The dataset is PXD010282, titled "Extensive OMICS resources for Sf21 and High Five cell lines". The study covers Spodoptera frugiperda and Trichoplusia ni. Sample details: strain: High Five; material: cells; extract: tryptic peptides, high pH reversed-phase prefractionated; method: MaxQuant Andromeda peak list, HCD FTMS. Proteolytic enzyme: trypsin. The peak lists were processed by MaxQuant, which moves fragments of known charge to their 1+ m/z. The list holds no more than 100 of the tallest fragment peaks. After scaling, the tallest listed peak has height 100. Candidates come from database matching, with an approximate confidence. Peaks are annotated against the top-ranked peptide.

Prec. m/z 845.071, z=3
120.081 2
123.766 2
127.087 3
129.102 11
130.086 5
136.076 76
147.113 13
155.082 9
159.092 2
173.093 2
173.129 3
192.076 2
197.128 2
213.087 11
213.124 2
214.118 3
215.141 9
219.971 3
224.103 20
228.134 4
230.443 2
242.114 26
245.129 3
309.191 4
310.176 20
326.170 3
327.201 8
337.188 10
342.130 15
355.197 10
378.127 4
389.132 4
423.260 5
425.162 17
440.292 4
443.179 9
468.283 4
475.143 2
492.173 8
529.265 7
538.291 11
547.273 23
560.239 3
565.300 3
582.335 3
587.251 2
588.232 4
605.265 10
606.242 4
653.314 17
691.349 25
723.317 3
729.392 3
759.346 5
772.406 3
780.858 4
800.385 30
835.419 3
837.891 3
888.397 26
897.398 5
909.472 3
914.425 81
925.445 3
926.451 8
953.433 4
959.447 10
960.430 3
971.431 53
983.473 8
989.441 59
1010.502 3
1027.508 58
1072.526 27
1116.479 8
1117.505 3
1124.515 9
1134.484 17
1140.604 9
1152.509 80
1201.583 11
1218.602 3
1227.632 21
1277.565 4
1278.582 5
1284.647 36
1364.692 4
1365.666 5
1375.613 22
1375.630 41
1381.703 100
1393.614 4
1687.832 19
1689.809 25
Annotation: 120.08 -> imm. F | 127.09 -> internal-PG-CO | 129.10 -> y1-H2O | 130.09 -> y1-NH3 | 136.08 -> imm. Y | 147.11 -> y1 | 155.08 -> internal-PG | 159.09 -> b3++ | 213.09 -> internal-PD | 213.12 -> b2-NH3 | 224.10 -> internal-PGS-H2O | 228.13 -> internal-LN | 242.11 -> internal-PGS | 310.18 -> y2 | 342.13 -> internal-EPD | 355.20 -> internal-PGSL | 378.13 -> internal-FDD | 423.26 -> y3 | 443.18 -> internal-TEPD | 468.28 -> internal-PGSLL | 492.17 -> internal-NFDD | 529.27 -> b5-H2O | 538.29 -> y4 | 547.27 -> b5 | 606.24 -> internal-PDETY | 653.31 -> y5 | 691.35 -> y12++ | 759.35 -> b7 | 800.39 -> y6 | 888.40 -> b8 | 897.40 -> y7-NH3 | 914.43 -> y7 | 971.43 -> b9-H2O | 989.44 -> b9 | 1027.51 -> y8 | 1124.52 -> a10 | 1134.48 -> b10-H2O | 1140.60 -> y9 | 1152.51 -> b10 | 1227.63 -> y10 | 1284.65 -> y11 | 1375.61 -> b13-H2O | 1381.70 -> y12 | 1393.61 -> b13
Peptide: KTSTEPDETYPGSLLNFDDLYK (99%)
Chemical formula: C113H169N25O41
Calculated mass: 2532.1908 Da
Intensity explained: 75%
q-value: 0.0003
From protein: Endoplasmic reticulum resident protein 44 isoform X2 (LOC113504396, A0A7E5WP10)
Taxon: Trichoplusia ni
Residues the ladder does not order: K1-S3, T4-E5, P6-D7